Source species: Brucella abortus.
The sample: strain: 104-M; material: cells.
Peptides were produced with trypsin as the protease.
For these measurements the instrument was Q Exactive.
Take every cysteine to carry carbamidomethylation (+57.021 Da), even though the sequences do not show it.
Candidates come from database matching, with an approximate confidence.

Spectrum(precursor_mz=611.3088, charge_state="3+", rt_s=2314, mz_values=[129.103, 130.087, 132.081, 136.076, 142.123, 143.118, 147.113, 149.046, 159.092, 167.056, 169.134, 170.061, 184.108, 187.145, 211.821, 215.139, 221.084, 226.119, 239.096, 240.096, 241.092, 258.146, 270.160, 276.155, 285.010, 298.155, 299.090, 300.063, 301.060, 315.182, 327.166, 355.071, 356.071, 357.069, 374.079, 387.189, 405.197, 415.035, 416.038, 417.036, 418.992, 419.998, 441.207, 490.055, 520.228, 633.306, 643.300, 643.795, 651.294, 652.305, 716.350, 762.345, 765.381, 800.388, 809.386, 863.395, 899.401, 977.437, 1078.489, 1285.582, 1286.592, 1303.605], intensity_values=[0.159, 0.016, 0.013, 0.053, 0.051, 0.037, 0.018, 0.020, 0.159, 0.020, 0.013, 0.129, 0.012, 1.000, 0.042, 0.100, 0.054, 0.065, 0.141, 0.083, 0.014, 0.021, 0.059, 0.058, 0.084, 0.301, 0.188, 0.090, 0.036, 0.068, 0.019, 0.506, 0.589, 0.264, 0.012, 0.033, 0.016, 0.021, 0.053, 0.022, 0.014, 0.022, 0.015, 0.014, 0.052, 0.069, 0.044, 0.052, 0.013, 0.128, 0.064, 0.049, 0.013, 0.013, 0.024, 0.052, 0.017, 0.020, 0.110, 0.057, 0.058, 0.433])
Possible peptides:
1) TIWKPQTNTELDEEK	firm
Mods: none
Matched intensity: 50%
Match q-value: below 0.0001
Source protein: Probable transcriptional regulatory protein BruAb1_1702 (BruAb1_1702, Q57BG3)
Taxon: Brucella abortus
Annotated peaks: {"129.103": "y1-H2O", "130.087": "y1-NH3", "147.113": "y1", "159.092": "imm W", "187.145": "a2", "215.139": "b2", "226.119": "PQ internal", "258.146": "y2-H2O", "276.155": "y2", "315.182": "WK internal", "327.166": "PQT internal", "387.189": "y3-H2O", "405.197": "y3", "441.207": "PQTN internal", "520.228": "y4", "633.306": "y5", "643.300": "y11-H2O^2+", "643.795": "y11-NH3^2+", "652.305": "y11^2+", "716.350": "y12^2+", "762.345": "y6", "800.388": "y13-H2O^2+", "809.386": "y13^2+", "863.395": "y7", "977.437": "y8", "1078.489": "y9", "1285.582": "y11-H2O", "1286.592": "y11-NH3", "1303.605": "y11"}